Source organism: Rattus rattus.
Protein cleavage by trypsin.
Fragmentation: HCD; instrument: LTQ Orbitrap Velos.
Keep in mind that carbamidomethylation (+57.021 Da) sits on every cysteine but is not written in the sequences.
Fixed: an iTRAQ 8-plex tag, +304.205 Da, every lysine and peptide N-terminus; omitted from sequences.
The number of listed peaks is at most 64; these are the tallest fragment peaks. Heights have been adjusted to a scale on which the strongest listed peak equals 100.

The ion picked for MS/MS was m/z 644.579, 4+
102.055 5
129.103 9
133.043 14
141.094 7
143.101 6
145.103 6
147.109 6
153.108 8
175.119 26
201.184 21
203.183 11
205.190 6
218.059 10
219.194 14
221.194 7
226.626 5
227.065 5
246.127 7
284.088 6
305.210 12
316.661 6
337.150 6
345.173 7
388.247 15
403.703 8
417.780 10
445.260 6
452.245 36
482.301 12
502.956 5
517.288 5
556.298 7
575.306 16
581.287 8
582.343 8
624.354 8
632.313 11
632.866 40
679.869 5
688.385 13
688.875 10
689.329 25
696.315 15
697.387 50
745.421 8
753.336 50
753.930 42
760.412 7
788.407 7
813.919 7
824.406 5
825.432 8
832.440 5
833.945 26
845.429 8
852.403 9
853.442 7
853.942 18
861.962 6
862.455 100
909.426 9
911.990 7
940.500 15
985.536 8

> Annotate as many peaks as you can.
imm. E	102.06
imm. C(cam)	133.04
y1	175.12
int GC	218.06
intact tag	305.21
y4(2+)	417.78
b1	452.25
y5(2+)	482.30
y10(3+)	502.96
b2-CH4SO	517.29
y11(3+)	556.30
y12(3+)	575.31
b2	581.29
y7(2+)	582.34
y8-NH3(2+)	624.35
b3-CH4SO	632.31
y8(2+)	632.87
y9-H2O(2+)	688.39
y9-NH3(2+)	688.88
b4-CH4SO	689.33
b3	696.32
y9(2+)	697.39
y10-NH3(2+)	745.42
b4	753.34
y10(2+)	753.93
b5-CH4SO	788.41
a5	824.41
y11-NH3(2+)	825.43
y11(2+)	833.95
b6-CH4SO	845.43
b5	852.40
y12-H2O(2+)	853.44
y12-NH3(2+)	853.94
y12(2+)	862.46
b6	909.43
y13(2+)	911.99
y14(2+)	940.50

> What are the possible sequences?
M[Oxidation]EDGVGCLETAEEAKRR, probability 0.99

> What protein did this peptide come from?
Myosin-9 (Myh9, Q62812, Rattus norvegicus), residues 1374 to 1390.

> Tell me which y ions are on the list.
y1, y4, y5, y7, y8, y9, y10, y11, y12, y13 and y14.